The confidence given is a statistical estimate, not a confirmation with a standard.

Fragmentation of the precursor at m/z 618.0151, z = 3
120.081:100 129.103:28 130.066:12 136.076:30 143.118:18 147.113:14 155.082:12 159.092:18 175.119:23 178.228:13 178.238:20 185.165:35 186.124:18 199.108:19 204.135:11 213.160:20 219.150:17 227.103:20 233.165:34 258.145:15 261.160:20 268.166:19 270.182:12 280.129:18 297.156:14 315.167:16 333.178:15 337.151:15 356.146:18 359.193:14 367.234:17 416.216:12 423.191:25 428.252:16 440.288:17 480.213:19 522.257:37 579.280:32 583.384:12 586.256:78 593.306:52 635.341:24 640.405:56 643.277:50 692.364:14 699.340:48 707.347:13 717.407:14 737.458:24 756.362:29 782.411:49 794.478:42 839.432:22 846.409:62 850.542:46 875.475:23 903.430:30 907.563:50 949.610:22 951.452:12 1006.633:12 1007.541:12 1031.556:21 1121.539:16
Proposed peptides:
1. [Carbamidomethyl]-VLEKLPGLVFLYM[Oxidation]EK | 20%
2. VLEKLPGLVFLYM[Oxidation]E[Carbamidomethyl]K | 20%
Localization is not certain.
Observed mass: 1851.023 Da
Identified fragments (best match):
147.113 y1+
423.191 y3+
586.256 y4+
699.340 y5+
846.409 y6+
270.182 b2+
640.405 b5+
737.458 b6+
794.478 b7+
907.563 b8+
1006.633 b9+
258.145 y2-H2O+
359.193 y3-CH4SO+
522.257 y4-CH4SO+
635.341 y5-CH4SO+
782.411 y6-CH4SO+
129.103 a1+
268.166 internal LPG
367.234 internal PGLV
120.081 F immonium
136.076 Y immonium

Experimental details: Derived from Homo sapiens. Experimental condition: material: nucleus pulposus; clinical group: adolescent idiopathic scoliosis (young, non-degenerated); treatment: ex vivo explant culture with heavy arginine and lysine in hypoxia (1% oxygen); time: 7 days; medium: arginine- and lysine-free alpha-MEM with 10% dialysed FBS, Arg6 and Lys4. The protease used was trypsin. Fragmentation: HCD; instrument: Orbitrap Fusion Lumos.